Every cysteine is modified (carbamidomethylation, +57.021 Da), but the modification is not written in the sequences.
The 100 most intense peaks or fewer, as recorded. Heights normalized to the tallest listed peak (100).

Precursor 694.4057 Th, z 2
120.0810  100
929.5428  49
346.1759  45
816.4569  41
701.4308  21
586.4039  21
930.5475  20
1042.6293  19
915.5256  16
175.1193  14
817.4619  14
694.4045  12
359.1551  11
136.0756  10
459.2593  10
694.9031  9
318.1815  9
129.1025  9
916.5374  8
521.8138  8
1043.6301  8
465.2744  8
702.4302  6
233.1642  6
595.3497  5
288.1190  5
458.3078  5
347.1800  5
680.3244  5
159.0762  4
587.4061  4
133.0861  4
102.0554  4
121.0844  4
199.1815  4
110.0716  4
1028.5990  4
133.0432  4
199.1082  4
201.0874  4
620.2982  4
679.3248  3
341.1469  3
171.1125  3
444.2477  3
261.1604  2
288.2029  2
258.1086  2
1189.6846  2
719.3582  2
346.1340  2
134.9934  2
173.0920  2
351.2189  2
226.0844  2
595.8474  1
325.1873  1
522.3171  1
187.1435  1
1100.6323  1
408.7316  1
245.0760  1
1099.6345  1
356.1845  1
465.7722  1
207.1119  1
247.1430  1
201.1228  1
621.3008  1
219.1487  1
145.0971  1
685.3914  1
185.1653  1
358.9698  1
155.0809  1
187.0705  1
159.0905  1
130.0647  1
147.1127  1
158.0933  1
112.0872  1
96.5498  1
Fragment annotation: 175.1193 -> y1, 288.2029 -> y2, 458.3078 -> y4, 586.4039 -> y5, 701.4308 -> y6, 351.2189 -> y6(2+), 816.4569 -> y7, 408.7316 -> y7(2+), 929.5428 -> y8, 465.2744 -> y8(2+), 1042.6293 -> y9, 521.8138 -> y9(2+), 1189.6846 -> y10, 595.3497 -> y10(2+), 199.1082 -> b2, 346.1759 -> b3, 459.2593 -> b4, 158.0933 -> y1-17, 171.1125 -> a2, 318.1815 -> a3, 685.3914 -> parent-18(2+), 694.4045 -> parent(2+), 233.1642 -> internal LF-28, 261.1604 -> internal LF, 359.1551 -> internal DDK, 112.0872 -> imm. R-17, 120.0810 -> imm. F, 121.0844 -> imm. F isotope, 347.1800 -> b3 isotope, 465.7722 -> y8(2+) isotope, 522.3171 -> y9(2+) isotope, 587.4061 -> y5 isotope, 595.8474 -> y10(2+) isotope, 694.9031 -> parent(2+) isotope, 702.4302 -> y6 isotope, 817.4619 -> y7 isotope, 930.5475 -> y8 isotope, 1043.6301 -> y9 isotope
First choice: [Formyl]-GLFIIDDKGILR, probability 0.85
Molecular formula: C64H106N16O18; Calculated mass: 1386.7871 Da; Precursor error: +7.0 ppm; Protein: Peroxiredoxin-1 (Prdx1, P35700); Position in protein: 129-140; Protein's organism: Mus musculus; Order not fixed by the main ion series: G1-L2, G9-I10

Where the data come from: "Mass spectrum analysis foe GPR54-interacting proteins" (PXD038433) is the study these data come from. The sample was obtained from Mus musculus. The study asks how the GPCR Gpr54, activated by kisspeptin-10 (Kp-10), controls Src kinase activity in osteoclasts. Gpr54 was immunoprecipitated from RAW264.7 macrophage lysates with or without 20 minutes of Kp-10 treatment, and co-precipitated proteins, especially phosphatases, were identified by label-free mass spectrometry. Sample details: strain: RAW264.7; material: macrophage cell line whole-cell lysate; time: 20 minutes; extract: anti-Gpr54 immunoprecipitation, on-bead tryptic digest. Enzymatic digestion was performed using trypsin. These are HCD spectra acquired on Q Exactive.